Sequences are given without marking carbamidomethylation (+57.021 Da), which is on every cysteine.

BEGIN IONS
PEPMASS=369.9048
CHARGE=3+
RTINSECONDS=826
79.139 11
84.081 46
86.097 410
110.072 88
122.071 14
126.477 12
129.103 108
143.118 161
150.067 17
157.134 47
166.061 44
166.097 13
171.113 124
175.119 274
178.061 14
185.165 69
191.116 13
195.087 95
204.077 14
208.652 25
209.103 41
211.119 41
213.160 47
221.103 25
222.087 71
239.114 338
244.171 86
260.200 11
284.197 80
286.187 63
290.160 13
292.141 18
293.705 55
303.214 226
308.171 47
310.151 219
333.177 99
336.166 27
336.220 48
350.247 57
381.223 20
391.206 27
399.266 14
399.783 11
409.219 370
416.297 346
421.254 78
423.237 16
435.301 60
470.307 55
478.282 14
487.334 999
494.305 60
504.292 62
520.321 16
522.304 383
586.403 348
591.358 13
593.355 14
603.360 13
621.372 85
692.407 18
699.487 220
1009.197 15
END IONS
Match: THAVLVAIKR, probability 0.99
Monoisotopic mass: 1106.6924 Da
Mass error: +0.1 ppm
Bond coverage: 9 of 9
Observed mass: 1106.693 Da
Residues the ladder does not order: none
Fragment matches:
y1 175.119
y2 303.214
y3 416.297
y3^2 208.652
y4 487.334
y4^2 244.171
y5 586.403
y5^2 293.705
y6 699.487
y6^2 350.247
y7^2 399.783
y8^2 435.301
y9^3 336.220
b2 239.114
b3 310.151
b4 409.219
b5 522.304
b6 621.372
b7 692.407
y2-NH3 286.187
y4-NH3 470.307
b2-H2O 221.103
b3-H2O 292.141
b4-H2O 391.206
b5-H2O 504.292
b6-H2O 603.360
a2 211.119
a4 381.223
a5 494.305
internal AV-CO 143.118
internal AV 171.113
internal VL-CO 185.165
internal HA 209.103
internal VL 213.160
internal AVL 284.197
internal HAV 308.171
internal HAVL 421.254
Imm-K-NH3 84.081
Imm-L/I 86.097
Imm-H 110.072

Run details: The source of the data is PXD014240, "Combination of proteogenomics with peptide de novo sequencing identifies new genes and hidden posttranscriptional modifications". The sample was obtained from Sordaria macrospora. Protein cleavage by trypsin.